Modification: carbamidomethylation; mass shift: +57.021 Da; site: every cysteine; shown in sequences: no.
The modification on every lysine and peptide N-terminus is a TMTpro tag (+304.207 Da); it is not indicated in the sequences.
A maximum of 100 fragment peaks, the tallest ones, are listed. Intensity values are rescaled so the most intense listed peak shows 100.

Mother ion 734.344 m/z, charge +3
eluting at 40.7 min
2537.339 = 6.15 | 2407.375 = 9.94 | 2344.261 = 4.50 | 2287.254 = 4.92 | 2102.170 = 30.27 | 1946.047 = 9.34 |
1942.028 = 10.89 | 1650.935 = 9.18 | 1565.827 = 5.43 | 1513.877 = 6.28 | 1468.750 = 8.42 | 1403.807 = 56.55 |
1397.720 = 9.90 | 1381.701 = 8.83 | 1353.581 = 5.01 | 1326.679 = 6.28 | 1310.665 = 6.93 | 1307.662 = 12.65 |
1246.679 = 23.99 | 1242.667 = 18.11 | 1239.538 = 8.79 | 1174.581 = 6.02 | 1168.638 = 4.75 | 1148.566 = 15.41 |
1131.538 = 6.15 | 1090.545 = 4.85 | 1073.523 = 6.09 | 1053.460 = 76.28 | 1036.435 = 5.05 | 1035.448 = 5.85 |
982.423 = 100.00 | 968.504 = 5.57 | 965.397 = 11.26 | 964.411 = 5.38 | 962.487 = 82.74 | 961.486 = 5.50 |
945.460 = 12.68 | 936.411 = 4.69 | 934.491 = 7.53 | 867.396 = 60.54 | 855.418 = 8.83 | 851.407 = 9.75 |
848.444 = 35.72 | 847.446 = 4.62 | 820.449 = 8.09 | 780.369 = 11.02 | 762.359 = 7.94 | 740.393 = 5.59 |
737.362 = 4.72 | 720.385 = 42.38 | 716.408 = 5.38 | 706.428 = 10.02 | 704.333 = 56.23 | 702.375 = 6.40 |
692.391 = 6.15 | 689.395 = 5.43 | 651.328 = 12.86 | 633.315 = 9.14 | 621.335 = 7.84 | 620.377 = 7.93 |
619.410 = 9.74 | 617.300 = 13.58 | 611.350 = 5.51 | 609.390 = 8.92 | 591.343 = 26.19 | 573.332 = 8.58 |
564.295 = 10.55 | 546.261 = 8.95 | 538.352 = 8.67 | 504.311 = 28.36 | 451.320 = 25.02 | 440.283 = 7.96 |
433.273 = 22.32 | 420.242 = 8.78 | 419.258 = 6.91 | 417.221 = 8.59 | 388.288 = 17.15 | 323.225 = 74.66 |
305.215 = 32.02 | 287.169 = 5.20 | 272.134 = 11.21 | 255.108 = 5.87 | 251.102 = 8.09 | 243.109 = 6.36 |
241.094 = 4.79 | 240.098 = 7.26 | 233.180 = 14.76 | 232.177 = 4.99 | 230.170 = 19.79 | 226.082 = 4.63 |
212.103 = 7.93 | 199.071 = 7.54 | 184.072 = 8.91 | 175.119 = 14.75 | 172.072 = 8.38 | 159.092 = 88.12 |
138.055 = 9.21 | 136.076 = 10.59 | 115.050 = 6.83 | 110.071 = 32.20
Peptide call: QASEQNWAN(deam)YSAEQNR, probability 0.99
Chemical formula: C86[13C]7H138N26[15N]2O34
Calculated mass: 2200.0106 Da
Intensity explained: 54%
Bonds covered: 14 of 15
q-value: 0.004
Protein: Gap junction alpha-1 protein (Gja1, P08050)
Position in protein: 304-319
Precursor neutral mass: 2200.010 Da
Order not fixed by the main ion series: Q14-N15
Annotation:
175.119	y1
417.221	y3
546.261	y4
617.300	y5
704.333	y6
867.396	y7
982.423	y8
1053.460	y9
1239.538	y10
1353.581	y11
433.273	b1
504.311	b2
591.343	b3
720.385	b4
848.444	b5
962.487	b6
1148.566	b7
272.134	y2-NH3
964.411	y8-H2O
965.397	y8-NH3
1035.448	y9-H2O
1036.435	y9-NH3
573.332	b3-H2O
702.375	b4-H2O
945.460	b6-NH3
1131.538	b7-NH3
692.391	a4
820.449	a5
934.491	a6
243.109	internal QN
251.102	internal YS
136.076	immonium Y
159.092	immonium W
305.215	tag ion

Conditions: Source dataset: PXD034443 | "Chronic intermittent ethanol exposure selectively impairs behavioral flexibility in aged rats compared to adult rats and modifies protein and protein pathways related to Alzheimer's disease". The analysed material came from Rattus norvegicus. Enzyme: trypsin. Instrument used: Q Exactive HF.